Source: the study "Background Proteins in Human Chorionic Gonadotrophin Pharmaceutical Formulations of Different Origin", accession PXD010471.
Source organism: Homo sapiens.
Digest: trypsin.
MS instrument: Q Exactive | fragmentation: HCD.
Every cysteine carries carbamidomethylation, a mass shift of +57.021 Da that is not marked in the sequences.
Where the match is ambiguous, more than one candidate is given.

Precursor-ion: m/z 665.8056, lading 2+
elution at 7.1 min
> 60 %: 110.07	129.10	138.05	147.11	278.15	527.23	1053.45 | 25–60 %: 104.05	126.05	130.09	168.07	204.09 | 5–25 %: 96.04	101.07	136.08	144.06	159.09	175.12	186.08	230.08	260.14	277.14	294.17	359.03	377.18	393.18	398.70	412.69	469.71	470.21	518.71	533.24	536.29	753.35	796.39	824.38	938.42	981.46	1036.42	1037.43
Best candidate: HRLECGANDMK (very strong, 99%)
Modifications: only the fixed ones
Calculated mass: 1329.5918 Da
Precursor mass error: +3.6 ppm
Intensity explained: 70%
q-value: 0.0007
Protein's organism: Homo sapiens
Precursor neutral mass: 1329.597 Da
Peak identities:
* 110.07 = imm(H)
* 1053.45 = b9
* 147.11 = y1
* 278.15 = y2
* 129.10 = y1-H2O
* 527.23 = b9²⁺
* 130.09 = y1-NH3
* 104.05 = imm(M)
* 294.17 = b2
* 518.71 = b9-NH3²⁺
* 277.14 = b2-NH3
* 377.18 = b6²⁺
* 536.29 = b4
* 824.38 = b7
* 412.69 = b7²⁺
* 796.39 = a7
* 1037.43 = b9-NH3 iso1
* 938.42 = b8
* 393.18 = y3
* 470.21 = b8²⁺ iso1
* 1036.42 = b9-NH3
* 230.08 = internal ND
* 469.71 = b8²⁺
* 260.14 = y2-H2O
* 753.35 = b6